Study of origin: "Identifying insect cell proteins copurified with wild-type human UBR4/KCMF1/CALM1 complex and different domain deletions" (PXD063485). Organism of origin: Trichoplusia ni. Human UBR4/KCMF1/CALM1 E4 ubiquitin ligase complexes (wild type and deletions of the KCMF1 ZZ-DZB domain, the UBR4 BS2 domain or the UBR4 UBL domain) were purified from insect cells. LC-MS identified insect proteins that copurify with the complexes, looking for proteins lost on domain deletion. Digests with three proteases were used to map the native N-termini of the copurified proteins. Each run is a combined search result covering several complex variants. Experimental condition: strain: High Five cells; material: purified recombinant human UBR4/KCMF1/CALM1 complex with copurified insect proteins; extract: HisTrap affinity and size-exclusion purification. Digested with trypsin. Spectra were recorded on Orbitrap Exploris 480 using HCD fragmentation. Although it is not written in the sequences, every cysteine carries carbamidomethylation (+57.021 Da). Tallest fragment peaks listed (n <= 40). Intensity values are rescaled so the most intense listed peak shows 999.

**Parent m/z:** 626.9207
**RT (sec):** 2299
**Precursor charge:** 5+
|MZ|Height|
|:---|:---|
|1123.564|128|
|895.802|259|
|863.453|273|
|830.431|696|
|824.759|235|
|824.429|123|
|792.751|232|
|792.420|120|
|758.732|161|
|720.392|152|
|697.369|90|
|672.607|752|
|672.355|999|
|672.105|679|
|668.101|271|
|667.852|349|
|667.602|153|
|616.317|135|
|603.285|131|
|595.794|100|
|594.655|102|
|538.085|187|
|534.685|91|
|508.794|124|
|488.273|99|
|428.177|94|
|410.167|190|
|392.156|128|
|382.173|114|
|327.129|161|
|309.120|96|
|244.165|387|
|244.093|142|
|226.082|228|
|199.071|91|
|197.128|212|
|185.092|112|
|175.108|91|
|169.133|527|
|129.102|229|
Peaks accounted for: 244.17 = y2 +PK; 488.27 = y8++; 720.39 = y18+++; 758.73 = y19+++ +D; 792.42 = y20+++ +T; 830.43 = y21+++ +N; 863.45 = y22+++ +V; 895.80 = y23+++ +P; 244.09 = b2 +EN; 129.10 = y1-H2O; 226.08 = b2-H2O; 327.13 = b3-H2O; 428.18 = b4-H2O; 792.75 = y20+++ 13C
Top hit: ENTTPVNTDGQRVEHINIHHEHVTKPK
Posterior probability: 0.90
PTMs: none
Molecular formula: C133H212N44O44
Calculated mass: 3129.5704 Da
Mass error: -1.0 ppm
Backbone bonds with an ion: 9 of 26
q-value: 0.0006
From protein: Uncharacterized protein LOC113498449 (LOC113498449, A0A7E5W0W7)
Neutral mass: 3129.567 Da